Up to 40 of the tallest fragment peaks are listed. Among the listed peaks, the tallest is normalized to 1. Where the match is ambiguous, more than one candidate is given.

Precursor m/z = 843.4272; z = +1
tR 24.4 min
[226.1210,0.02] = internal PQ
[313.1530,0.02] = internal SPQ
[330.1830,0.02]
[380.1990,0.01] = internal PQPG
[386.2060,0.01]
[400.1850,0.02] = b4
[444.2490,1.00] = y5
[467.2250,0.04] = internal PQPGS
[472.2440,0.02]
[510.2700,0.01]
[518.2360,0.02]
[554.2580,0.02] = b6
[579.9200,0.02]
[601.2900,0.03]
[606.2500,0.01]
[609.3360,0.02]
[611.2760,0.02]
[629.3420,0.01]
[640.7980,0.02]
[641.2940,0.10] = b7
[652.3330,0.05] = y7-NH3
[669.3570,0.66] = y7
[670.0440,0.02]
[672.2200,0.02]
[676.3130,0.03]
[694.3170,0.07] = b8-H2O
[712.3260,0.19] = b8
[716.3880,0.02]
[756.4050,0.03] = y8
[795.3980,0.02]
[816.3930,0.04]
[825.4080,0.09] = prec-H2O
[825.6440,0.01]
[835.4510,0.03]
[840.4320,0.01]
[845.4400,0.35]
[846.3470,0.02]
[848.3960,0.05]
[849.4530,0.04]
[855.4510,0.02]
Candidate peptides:
* SSPQPGSAL | 0.99
PTMs: none; Chemical formula: C35H58N10O14; Calculated mass: 842.4134 Da; Explained intensity: 72%; Protein's organism: Homo sapiens; Residues the ladder does not order: P3-Q4, P5-G6

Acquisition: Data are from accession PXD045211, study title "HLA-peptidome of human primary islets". The origin of the sample is Homo sapiens. Recorded for this sample: material: pancreatic islets; clinical group: non-diabetic donor; treatment: none (untreated); extract: HLA class I-bound peptides (W6/32 immunoprecipitation). Enzyme field: none; sample not digested. The mass spectrometer used for acquisition was timsTOF SCP.